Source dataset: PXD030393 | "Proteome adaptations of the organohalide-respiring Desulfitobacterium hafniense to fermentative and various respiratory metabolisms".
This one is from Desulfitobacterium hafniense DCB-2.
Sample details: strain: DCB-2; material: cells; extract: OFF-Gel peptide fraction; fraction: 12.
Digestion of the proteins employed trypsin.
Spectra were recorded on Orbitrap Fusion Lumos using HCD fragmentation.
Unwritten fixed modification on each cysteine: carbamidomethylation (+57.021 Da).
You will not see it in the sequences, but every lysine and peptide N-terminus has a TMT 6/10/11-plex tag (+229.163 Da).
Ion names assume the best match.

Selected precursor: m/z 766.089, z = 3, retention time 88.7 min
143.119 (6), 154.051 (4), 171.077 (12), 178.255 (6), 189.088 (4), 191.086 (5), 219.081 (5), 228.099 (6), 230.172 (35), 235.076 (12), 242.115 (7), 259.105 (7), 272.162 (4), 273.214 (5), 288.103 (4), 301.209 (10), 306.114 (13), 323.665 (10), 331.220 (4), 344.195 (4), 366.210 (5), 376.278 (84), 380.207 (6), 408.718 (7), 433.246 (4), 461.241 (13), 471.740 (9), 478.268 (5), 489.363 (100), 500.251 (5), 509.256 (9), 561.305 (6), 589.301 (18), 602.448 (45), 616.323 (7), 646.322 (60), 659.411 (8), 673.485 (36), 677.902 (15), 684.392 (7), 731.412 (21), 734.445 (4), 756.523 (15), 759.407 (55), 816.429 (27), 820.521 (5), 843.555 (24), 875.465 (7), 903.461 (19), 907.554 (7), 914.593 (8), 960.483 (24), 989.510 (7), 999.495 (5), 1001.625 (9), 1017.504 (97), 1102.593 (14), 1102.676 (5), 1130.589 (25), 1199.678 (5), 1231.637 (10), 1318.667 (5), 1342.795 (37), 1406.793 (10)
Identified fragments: 171.08 is int TS-H2O; 189.09 is int TS; 191.09 is int M[+15.9949]A-CO; 219.08 is int M[+15.9949]A; 230.17 is tag ion; 235.08 is int SM[+15.9949]; 259.11 is int GSGG; 272.16 is int GIT; 273.21 is a1; 288.10 is int ASM[+15.9949]-H2O; 301.21 is b1; 306.11 is int ASM[+15.9949]; 376.28 is y1; 433.25 is a2; 461.24 is b2; 489.36 is y2; 561.31 is a3; 589.30 is b3; 602.45 is y3; 646.32 is b4; 673.49 is y4; 731.41 is a5; 756.52 is y5-CH4SO; 759.41 is b5; 816.43 is b6; 820.52 is y5; 843.56 is y6-CH4SO; 875.47 is a7; 903.46 is b7; 907.55 is y6; 914.59 is y7-CH4SO; 960.48 is b8; 989.51 is a9; 999.50 is b9-H2O; 1001.63 is y8-CH4SO; 1017.50 is b9; 1102.59 is a10; 1102.68 is y9-CH4SO; 1130.59 is b10; 1231.64 is b11; 1318.67 is b12
Likeliest peptide: ACQGIGSGGITSASM[+15.9949]AIIK, probability 0.99
Bonds covered: 18 of 18 | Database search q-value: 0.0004 | Protein: Bcr/CflA family efflux transporter (Dhaf_2281, B8FSV1) | Position in protein: 117-135 | Protein's organism: Desulfitobacterium hafniense | Neutral mass: 2295.245 Da